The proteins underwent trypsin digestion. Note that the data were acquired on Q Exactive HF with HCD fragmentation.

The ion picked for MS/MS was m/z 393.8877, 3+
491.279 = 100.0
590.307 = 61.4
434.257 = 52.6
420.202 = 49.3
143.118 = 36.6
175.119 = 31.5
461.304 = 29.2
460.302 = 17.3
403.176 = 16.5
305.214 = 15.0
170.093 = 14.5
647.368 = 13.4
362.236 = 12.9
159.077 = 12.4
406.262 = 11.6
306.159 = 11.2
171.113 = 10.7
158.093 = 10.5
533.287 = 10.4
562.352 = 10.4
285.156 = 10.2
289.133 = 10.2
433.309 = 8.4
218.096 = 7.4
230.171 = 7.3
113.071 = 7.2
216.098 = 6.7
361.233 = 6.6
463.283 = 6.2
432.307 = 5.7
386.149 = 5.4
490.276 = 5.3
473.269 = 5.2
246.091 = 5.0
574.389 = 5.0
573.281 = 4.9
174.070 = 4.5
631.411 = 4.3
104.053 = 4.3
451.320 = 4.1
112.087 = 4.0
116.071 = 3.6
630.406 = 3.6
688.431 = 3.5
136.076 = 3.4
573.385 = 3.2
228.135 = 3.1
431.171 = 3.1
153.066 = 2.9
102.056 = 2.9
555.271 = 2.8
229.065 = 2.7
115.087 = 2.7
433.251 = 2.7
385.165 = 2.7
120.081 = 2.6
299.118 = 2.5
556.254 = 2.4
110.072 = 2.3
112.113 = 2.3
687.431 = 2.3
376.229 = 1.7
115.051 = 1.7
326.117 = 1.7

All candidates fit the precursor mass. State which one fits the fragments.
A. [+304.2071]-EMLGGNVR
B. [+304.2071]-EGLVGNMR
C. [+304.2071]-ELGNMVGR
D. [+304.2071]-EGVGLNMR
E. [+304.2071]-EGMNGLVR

D fits best.

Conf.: 99%
Assigned peaks:
175.12 y1+ +R
306.16 y2+ +M
420.20 y3+ +N
533.29 y4+ +L
590.31 y5+ +G
434.26 b1+ +[+304.2071]-E
491.28 b2+ +G
647.37 b4+ +VG
158.09 y1-NH3+
289.13 y2-NH3+
403.18 y3-NH3+
573.28 y5-NH3+
473.27 b2-H2O+
406.26 a1+
463.28 a2+
562.35 a3+
143.12 GL-CO internal
171.11 GL internal
218.10 NM-CO internal
228.14 LN internal
246.09 NM internal
285.16 GLN internal
102.06 imm E
104.05 imm M
112.09 imm R-NH3
305.21 tag ion